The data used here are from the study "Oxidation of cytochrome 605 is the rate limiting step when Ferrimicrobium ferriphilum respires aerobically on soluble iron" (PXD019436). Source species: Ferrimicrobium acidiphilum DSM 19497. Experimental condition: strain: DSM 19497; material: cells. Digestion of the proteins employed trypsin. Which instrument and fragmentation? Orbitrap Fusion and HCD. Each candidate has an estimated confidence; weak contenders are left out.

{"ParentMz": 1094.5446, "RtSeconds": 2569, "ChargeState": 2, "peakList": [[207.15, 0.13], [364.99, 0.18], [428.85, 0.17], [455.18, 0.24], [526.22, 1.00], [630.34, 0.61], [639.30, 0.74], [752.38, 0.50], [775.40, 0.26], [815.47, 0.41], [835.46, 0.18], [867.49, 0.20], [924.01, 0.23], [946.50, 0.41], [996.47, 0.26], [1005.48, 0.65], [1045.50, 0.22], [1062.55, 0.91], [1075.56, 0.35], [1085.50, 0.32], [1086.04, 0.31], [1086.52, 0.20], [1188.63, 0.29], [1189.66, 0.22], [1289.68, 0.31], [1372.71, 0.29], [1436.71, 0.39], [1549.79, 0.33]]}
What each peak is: 630.34 y6; 815.47 y8; 946.50 y9; 1075.56 y10; 1188.63 y11; 1289.68 y12; 1436.71 y13; 1549.79 y14; 775.40 y14(2+); 924.01 y17(2+); 455.18 b4; 526.22 b5; 639.30 b6; 752.38 b7; 1372.71 y13-CH4SO; 1062.55 p-CH4SO(2+); 1086.04 p-NH3(2+)
Likeliest peptide: [Gln->pyro-Glu]-QDDLALLM[Oxidation]TLEMGKPVAESK [99%]
Molecular formula: C94H158N22O33S2; Theoretical neutral mass: 2187.0803 Da; Cleavages seen: 11 of 19; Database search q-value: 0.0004; Order not fixed by the main ion series: Q1-D3, G13-K14, P15-K20